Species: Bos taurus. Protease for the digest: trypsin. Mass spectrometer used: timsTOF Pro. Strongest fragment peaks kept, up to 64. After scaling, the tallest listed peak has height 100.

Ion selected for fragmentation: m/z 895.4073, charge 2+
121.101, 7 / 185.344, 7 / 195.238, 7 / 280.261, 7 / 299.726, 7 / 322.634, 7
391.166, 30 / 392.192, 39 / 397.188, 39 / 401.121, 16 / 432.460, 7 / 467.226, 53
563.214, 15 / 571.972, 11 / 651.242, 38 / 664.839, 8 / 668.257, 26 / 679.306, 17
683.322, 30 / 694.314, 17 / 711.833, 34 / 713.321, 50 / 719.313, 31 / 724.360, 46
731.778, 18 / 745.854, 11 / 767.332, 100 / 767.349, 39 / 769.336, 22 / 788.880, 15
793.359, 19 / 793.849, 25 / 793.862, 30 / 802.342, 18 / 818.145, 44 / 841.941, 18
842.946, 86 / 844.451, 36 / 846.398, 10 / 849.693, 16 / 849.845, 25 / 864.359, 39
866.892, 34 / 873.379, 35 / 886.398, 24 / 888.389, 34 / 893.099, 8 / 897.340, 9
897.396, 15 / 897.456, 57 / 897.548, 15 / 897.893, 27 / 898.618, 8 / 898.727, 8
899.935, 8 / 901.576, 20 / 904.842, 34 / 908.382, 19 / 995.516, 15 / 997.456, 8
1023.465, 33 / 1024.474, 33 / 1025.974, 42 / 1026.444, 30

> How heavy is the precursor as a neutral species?
1788.800 Da, calculated as (m/z − 1.00728) × 2.

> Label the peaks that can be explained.
y3 +YER at 467.226, y5 +PD at 679.306, y8 +KES at 1023.465, y11^2 +ENV at 683.322, y12^2 +G at 711.833, y13^2 +Y at 793.359, y14^2 +F at 866.892, b6 at 668.257, b7 +V at 767.332, b9 +KE at 1024.474, b6-NH3 at 651.242, precursor-H2O^2 at 886.398, y13^2 iso1 at 793.862

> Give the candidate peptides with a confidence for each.
GFYGENVKESPDYER - 99%

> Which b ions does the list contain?
b6, b7 and b9.

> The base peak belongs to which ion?
The ion b7 accounts for m/z 767.332: the first 7 residues (GFYGENV), charge 1+.